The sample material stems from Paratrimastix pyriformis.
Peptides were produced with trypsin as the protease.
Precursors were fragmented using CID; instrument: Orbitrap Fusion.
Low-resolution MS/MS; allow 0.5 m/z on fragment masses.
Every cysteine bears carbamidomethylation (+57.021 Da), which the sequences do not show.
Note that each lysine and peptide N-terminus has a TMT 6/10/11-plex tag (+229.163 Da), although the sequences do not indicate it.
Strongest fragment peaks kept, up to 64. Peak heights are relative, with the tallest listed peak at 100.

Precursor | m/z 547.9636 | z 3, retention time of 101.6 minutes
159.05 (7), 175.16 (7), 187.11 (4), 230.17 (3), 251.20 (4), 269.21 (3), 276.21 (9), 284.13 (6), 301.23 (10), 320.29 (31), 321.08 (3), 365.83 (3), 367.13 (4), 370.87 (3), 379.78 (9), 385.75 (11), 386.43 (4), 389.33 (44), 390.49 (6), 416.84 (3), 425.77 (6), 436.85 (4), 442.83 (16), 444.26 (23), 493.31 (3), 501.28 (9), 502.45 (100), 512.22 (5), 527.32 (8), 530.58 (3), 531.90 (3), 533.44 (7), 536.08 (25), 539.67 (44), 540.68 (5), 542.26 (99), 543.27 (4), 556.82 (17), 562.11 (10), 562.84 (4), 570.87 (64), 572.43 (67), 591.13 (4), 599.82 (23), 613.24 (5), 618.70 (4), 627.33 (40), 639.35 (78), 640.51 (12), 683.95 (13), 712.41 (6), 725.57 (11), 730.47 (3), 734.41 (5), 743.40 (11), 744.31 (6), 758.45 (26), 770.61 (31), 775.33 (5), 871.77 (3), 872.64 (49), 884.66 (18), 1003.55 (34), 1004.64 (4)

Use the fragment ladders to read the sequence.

From precursor m/z 547.9636 and charge 3+, the neutral mass comes to 1640.869 Da.

Reading the y ions from the C-terminus, with water plus a proton (19.018) as the start:
y1 175.16: +156.14 = R
y2 276.21: +101.05 = T
y3 389.33: +113.12 = L/I
y4 502.45: +113.12 = L/I
y5 639.35: +136.90 = H
y6 770.61: +131.26 = M
y7 884.66: +114.05 = N
End of the y ladder to MH+: 757.22 = an unread stretch

From the N-terminus, the b series, with one proton (1.007) as its origin:
b2 444.26: +443.25 = a gap consistent with D + V, or L/I + T, after taking off the terminal +229.16
b3 501.28: +57.02 = G
b4 572.43: +71.15 = A
b5 758.45: +186.02 = W
b6 872.64: +114.19 = N
b7 1003.55: +130.91 = M

From these steps alone: [gap 443.25]GAWNMHLLTR. L stands for leucine or isoleucine, which have the same mass.

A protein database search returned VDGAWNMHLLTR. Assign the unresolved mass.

Gap 443.25 -> (+229.16)-VD (443.258)
Total: 1640.866 Da calculated, 1640.869 Da from the precursor.

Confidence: almost certain, 99%
Labelled peaks: imm. W (159.05); y(1) (175.16); y(2) (276.21); a(1) (301.23); y(5)(2+) (320.29); b(5)(2+) (379.78); y(6)(2+) (385.75); y(3) (389.33); y(3) iso1 (390.49); b(6)(2+) (436.85); y(7)(2+) (442.83); b(2) (444.26); b(3) (501.28); y(4) (502.45); y(8)(2+) (536.08); p-H2O(3+) (542.26); b(8)(2+) (570.87); b(4) (572.43); y(10)(2+) (599.82); b(9)(2+) (627.33); y(5) (639.35); y(5) iso1 (640.51); b(10)(2+) (683.95); b(11)-H2O(2+) (725.57); b(11)(2+) (734.41); b(5) (758.45); y(6) (770.61); b(6) (872.64); y(7) (884.66); b(7) (1003.55); b(7) iso1 (1004.64)